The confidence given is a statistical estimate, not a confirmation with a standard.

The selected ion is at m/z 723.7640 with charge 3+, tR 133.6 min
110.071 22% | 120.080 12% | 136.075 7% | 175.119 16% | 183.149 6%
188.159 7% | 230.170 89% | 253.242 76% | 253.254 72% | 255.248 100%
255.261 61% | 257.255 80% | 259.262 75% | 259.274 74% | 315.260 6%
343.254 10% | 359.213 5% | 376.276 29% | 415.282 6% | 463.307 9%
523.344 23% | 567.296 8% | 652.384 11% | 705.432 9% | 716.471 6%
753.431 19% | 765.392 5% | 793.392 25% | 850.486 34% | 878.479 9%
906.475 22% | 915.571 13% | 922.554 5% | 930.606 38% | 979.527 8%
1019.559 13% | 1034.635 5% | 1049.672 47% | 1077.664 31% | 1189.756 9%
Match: (+229.16)-EK(+229.16)LTFIEPTEFK(+229.16) (prob. 0.99)
Modified residues: a TMT 6/10/11-plex tag on the N-terminus, a TMT 6/10/11-plex tag on K2 and a TMT 6/10/11-plex tag on K12
Elemental formula: C94[13C]12H168N17[15N]3O27
Calculated mass: 2168.2701 Da
Matched intensity: 33%
Bonds covered: 11 of 11
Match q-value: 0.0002
From protein: Carboxypeptidase D (MGAL_10B083876, A0A8B6FJR5)
Location: 258-269
Organism: Mytilus galloprovincialis
Order not shown by the fragments: none
What each peak is: 376.276 y1, 523.344 y2, 652.384 y3, 753.431 y4, 850.486 y5, 979.527 y6, 359.213 b1, 716.471 b2, 415.282 b3++, 930.606 b4, 1077.664 b5, 1049.672 a5, 120.080 imm F, 230.170 tag ion
Further peaks fit a co-eluting peptide: (+229.16)-SYSPELIVHPILESK(+229.16)/3 at m/z 724.09, with 463.307 y2, 567.296 b3, 705.432 y4, 793.392 b5, 906.475 b6, 915.571 y6, 1019.559 b7

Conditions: The sample was prepared from Mytilus galloprovincialis. Sample conditions: material: oocytes; multiplexed conditions: seawater control, DMSO 1.5 M, ethylene glycol 1.5 M, each cryoprotectant with flash freezing or monitored slow freezing; fraction: 5. The digestion used trypsin. The instrument used was LTQ Orbitrap Elite.